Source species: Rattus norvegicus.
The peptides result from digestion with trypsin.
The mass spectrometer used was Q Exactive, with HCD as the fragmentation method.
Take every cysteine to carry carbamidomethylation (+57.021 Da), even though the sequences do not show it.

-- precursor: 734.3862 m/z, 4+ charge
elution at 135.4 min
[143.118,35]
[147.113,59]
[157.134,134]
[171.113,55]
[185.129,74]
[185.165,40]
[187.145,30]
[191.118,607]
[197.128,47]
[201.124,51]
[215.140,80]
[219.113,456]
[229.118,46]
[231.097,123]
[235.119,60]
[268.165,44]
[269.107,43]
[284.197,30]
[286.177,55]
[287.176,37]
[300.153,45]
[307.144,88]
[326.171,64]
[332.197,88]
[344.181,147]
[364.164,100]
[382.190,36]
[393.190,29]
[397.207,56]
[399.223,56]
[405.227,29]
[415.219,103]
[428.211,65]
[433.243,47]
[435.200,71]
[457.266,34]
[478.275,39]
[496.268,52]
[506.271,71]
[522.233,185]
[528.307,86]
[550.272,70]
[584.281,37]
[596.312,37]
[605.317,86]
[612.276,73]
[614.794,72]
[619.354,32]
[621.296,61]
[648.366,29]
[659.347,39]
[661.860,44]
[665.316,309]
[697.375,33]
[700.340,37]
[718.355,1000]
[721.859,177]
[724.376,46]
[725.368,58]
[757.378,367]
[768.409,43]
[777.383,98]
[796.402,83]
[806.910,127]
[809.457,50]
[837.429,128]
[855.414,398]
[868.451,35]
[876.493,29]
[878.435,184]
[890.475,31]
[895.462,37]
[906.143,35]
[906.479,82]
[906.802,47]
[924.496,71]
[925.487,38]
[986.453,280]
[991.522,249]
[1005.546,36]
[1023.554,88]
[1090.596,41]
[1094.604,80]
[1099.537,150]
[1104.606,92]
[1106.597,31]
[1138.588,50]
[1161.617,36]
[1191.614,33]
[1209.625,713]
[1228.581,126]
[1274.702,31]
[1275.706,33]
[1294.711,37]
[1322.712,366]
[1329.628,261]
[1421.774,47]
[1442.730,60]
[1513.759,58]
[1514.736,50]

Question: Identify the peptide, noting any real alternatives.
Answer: AFLTGPHISVADLVAITELMHPVSAGCK
Confidence: 0.99

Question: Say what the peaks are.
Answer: 143.118 is VA-CO internal | 147.113 is y1 | 157.134 is AI-CO internal | 171.113 is VA internal | 185.129 is AI internal | 187.145 is LT-CO internal | 191.118 is a2 | 197.128 is PV internal | 201.124 is IS internal | 215.140 is LT internal | 219.113 is b2 | 229.118 is DL internal | 231.097 is TE internal | 235.119 is PH internal | 268.165 is AIT-H2O internal | 269.107 is MH internal | 284.197 is LVA internal | 286.177 is AIT internal | 300.153 is ADL internal | 307.144 is y2 | 326.171 is ITE-H2O internal | 332.197 is b3 | 344.181 is ITE internal | 364.164 is y3 | 382.190 is LMH internal | 393.190 is TGPH internal | 399.223 is VADL internal | 405.227 is GPHI internal | 415.219 is AITE internal | 428.211 is y8++ | 433.243 is b4 | 435.200 is y4 | 457.266 is ITEL internal | 522.233 is y5 | 550.272 is y10++ | 596.312 is b12-H2O++ | 605.317 is b12++ | 614.794 is y11++ | 621.296 is y6 | 661.860 is b13++ | 665.316 is y12++ | 700.340 is y7-H2O | 718.355 is y7 | 721.859 is y13++ | 724.376 is b7 | 757.378 is y14++ | 806.910 is y15++ | 855.414 is y8 | 868.451 is y25+++ | 906.143 is y26+++ | 906.479 is b9-H2O | 924.496 is b9 | 986.453 is y9 | 1005.546 is b10-H2O | 1023.554 is b10 | 1094.604 is b11 | 1099.537 is y10 | 1191.614 is b12-H2O | 1209.625 is b12 | 1228.581 is y11 | 1294.711 is a13 | 1322.712 is b13 | 1329.628 is y12 | 1421.774 is b14 | 1513.759 is y14

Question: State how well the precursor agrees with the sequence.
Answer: The calculated m/z is 734.3859, so the error is +0.5 ppm.

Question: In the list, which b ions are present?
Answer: b2, b3, b4, b7, b9, b10, b11, b12, b13 and b14.

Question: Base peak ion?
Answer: The peak at m/z 718.355 is the ion y7, which here means the last 7 residues (PVSAGCK), charge 1+.